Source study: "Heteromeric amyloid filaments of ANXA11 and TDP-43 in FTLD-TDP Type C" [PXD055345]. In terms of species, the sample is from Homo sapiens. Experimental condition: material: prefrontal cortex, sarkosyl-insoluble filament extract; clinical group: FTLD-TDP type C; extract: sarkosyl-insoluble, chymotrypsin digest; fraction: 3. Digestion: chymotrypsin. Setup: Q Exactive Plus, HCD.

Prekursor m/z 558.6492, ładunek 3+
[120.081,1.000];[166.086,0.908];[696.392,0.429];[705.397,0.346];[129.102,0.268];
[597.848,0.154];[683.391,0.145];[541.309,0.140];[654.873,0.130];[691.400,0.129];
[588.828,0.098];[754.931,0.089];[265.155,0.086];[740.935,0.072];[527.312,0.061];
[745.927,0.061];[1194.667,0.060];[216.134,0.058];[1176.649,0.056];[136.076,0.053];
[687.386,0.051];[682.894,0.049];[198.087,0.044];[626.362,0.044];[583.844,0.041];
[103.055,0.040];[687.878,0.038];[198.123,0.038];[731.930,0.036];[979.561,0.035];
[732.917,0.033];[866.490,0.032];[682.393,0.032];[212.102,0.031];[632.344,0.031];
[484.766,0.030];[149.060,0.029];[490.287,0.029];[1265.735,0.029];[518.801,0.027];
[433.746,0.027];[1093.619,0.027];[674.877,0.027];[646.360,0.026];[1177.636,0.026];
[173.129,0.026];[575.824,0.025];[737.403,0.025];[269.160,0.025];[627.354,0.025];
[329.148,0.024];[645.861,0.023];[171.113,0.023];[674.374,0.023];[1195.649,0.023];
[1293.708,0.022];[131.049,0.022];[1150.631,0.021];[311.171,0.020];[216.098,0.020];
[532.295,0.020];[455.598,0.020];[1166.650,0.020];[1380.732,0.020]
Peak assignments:
166.086 → y1 +F
265.155 → y2 +V
216.134 → b2 +KS
484.766 → b9^2
541.309 → b10^2 +I
597.848 → b11^2 +L
626.362 → b12^2 +G
654.873 → b13^2 +G
705.397 → b14^2 +T
754.931 → b15^2 +V
198.123 → b2-H2O
645.861 → b13-H2O^2
646.360 → b13-NH3^2
696.392 → b14-H2O^2
745.927 → b15-H2O^2
171.113 → internal-LG
198.087 → internal-GGT-H2O
212.102 → internal-PN
216.098 → internal-GGT
120.081 → imm F
Peptide matches:
- KSPNGTIRNILGGTVF (99%)
Modified residues: none
Calculated mass: 1672.9261 Da
Intensity explained: 65%
Backbone bonds with an ion: 8 of 15
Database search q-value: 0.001
Observed mass: 1672.926 Da